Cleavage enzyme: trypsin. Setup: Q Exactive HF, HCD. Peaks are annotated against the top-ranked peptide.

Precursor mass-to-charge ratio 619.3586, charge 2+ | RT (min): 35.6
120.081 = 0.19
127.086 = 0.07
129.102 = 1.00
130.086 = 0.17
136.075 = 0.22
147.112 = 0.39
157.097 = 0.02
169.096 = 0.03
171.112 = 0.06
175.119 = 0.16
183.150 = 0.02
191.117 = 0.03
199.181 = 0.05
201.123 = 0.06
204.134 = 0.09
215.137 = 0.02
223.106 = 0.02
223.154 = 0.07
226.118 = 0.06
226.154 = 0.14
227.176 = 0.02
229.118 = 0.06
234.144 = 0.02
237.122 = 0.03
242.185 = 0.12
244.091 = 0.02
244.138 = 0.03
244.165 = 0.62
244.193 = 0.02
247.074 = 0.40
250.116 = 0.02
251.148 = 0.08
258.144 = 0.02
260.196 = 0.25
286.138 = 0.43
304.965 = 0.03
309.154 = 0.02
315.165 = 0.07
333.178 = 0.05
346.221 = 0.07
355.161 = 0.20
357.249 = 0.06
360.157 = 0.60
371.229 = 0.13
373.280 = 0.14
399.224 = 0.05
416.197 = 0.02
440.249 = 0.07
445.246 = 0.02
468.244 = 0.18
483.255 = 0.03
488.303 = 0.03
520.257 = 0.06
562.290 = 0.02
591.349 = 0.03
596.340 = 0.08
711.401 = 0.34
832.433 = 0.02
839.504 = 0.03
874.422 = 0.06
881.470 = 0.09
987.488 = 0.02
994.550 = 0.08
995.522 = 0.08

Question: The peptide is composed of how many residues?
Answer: The peptide has 12 residues.

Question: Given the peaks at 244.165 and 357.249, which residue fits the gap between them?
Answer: The residue mass of leucine or isoleucine (L/I) is 113.084, which matches the gap of 113.084.

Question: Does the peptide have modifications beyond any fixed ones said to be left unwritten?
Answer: No, nothing to report.

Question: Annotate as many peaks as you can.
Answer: 129.10 is y1-H2O, 130.09 is y1-NH3, 147.11 is y1, 171.11 is b2, 226.12 is int(PAG), 226.15 is y2-H2O, 244.17 is y2, 258.14 is a3, 286.14 is b3, 355.16 is int(PAGE), 357.25 is y3, 371.23 is a4, 399.22 is b4, 468.24 is int(PAGEI), 596.34 is y6-H2O, 711.40 is y7, 839.50 is y8, 881.47 is b9, 994.55 is b10

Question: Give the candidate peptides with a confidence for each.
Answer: IGDLKPAGEIPK (confident)

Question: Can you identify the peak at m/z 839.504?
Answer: The peak at m/z 839.504 is assigned to y8, which represents the last 8 residues (KPAGEIPK), charge 1+.